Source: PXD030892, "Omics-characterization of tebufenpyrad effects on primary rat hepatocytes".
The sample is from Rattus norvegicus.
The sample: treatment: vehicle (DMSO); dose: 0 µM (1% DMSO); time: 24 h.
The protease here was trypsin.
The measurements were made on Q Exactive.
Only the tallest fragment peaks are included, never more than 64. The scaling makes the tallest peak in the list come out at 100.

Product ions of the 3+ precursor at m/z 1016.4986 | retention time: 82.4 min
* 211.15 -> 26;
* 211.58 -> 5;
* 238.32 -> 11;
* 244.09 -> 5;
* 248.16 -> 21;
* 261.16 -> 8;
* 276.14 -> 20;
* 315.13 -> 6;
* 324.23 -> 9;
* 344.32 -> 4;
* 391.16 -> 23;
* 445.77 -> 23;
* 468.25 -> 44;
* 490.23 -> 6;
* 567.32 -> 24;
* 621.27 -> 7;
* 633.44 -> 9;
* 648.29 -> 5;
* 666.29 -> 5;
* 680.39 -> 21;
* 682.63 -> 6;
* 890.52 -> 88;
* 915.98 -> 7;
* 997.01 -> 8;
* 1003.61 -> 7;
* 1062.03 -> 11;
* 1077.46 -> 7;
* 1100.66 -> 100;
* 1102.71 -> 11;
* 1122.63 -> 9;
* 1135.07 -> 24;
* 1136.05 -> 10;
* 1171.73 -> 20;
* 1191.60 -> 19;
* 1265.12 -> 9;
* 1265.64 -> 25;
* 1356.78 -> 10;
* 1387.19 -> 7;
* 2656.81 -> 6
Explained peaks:
y2 248.16
y4 468.25
y5 567.32
y6 680.39
y8 890.52
y8^2 445.77
y9 1003.61
y10 1100.66
y11 1171.73
y13 1356.78
y20^2 1135.07
y21^2 1191.60
y22^2 1265.12
b3 276.14
b4 391.16
b6 666.29
b9 1077.46
b6-H2O 648.29
internal-PL 211.15
internal-DQ 244.09
internal-FL 261.16
internal-LPL 324.23
Possible identities:
* GFADQFLFEYSSNYGQAPLPLLVGYTK, carrying a sodium ion in place of a proton (+21.982 Da) at an undetermined site	good, 90%
Neutral mass: 3046.474 Da